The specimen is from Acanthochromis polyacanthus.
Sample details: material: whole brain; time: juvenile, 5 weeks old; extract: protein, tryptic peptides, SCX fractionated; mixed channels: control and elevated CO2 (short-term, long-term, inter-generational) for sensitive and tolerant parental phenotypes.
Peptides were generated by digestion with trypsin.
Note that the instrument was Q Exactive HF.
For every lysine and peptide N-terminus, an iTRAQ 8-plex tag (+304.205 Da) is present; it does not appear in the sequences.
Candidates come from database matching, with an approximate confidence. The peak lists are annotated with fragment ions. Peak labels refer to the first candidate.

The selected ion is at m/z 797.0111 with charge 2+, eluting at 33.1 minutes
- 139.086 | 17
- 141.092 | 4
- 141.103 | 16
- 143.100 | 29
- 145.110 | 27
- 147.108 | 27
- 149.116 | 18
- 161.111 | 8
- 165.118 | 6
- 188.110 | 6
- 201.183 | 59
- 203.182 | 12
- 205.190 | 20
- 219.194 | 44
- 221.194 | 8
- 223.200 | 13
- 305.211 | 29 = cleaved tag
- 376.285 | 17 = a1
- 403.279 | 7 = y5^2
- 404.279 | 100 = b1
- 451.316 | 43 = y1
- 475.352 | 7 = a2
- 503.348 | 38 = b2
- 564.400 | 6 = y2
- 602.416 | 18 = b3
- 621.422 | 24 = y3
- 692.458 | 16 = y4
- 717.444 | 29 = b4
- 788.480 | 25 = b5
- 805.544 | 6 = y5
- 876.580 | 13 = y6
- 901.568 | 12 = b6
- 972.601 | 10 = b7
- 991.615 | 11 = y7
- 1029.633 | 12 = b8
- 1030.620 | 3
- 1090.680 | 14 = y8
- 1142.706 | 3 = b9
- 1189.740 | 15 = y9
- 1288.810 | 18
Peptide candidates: {"VVVDALAGLK": "99%"}
PTMs: only the fixed ones
Monoisotopic mass: 1592.0123 Da
Cleavages seen: 9 of 9
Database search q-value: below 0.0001
Taxon: Acanthochromis polyacanthus
Neutral mass: 1592.008 Da
Residues the ladder does not order: none